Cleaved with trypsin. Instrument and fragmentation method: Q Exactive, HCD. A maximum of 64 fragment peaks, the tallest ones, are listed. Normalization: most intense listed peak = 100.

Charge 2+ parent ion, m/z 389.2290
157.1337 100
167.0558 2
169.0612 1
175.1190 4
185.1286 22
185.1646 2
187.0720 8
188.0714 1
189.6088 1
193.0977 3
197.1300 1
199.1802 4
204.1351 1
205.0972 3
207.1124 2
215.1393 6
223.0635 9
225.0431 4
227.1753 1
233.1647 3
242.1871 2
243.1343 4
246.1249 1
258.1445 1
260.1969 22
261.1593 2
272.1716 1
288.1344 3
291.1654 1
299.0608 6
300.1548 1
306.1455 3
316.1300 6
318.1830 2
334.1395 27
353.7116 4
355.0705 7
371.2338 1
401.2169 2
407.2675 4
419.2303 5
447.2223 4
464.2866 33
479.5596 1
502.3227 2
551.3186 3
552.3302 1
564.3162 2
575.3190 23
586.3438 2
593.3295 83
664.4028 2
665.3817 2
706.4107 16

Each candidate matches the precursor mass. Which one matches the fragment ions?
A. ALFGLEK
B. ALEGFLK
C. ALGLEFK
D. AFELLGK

ALEGFLK (B). Matches (b and y ions) = 4 for A, 7 for B, 4 for C and 3 for D.

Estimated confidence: very high
Identified fragments: 157.1337 (a2) | 169.0612 (int. EG-H2O) | 185.1286 (b2) | 187.0720 (int. EG) | 205.0972 (int. GF) | 215.1393 (int. LE-CO) | 233.1647 (int. FL-CO) | 242.1871 (y2-H2O) | 243.1343 (int. LE) | 260.1969 (y2) | 261.1593 (int. FL) | 300.1548 (int. LEG) | 316.1300 (int. EGF-H2O) | 318.1830 (int. GFL) | 334.1395 (int. EGF) | 353.7116 (y6²⁺) | 407.2675 (y3) | 447.2223 (int. LEGF) | 464.2866 (y4) | 575.3190 (y5-H2O) | 593.3295 (y5) | 706.4107 (y6)